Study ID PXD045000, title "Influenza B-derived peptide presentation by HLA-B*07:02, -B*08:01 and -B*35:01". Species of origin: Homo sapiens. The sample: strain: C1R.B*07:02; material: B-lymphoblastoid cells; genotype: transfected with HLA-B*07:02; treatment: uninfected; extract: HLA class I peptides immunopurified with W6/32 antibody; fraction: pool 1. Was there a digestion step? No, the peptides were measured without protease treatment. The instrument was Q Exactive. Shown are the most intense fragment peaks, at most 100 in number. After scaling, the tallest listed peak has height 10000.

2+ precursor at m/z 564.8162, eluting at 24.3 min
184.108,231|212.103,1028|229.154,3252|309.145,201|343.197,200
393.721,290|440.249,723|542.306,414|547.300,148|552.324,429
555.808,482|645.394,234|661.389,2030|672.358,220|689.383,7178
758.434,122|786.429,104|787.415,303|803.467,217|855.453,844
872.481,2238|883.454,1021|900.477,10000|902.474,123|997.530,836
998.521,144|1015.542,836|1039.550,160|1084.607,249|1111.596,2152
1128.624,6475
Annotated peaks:
184.108 internal PN-CO
212.103 internal PN
229.154 y2
343.197 y3
393.721 b7++
440.249 y4
552.324 b5
555.808 p-H2O++
661.389 a6
672.358 b6-NH3
689.383 b6
786.429 b7
872.481 a8
883.454 b8-NH3
900.477 b8
997.530 b9
998.521 y9-NH3
1015.542 y9
1128.624 p
Candidates, best first:
* LPRGQHPNPL - confident
Modified residues: none
Calculated monoisotopic mass: 1127.6200 Da
Precursor error: -1.9 ppm
Matched intensity: 88%
Bonds covered: 6 of 9
From protein: Platelet-activating factor acetylhydrolase IB subunit alpha1 (PAFAH1B3, Q15102)
Organism: Homo sapiens
Measured neutral mass: 1127.618 Da
Order not fixed by the main ion series: P2-Q5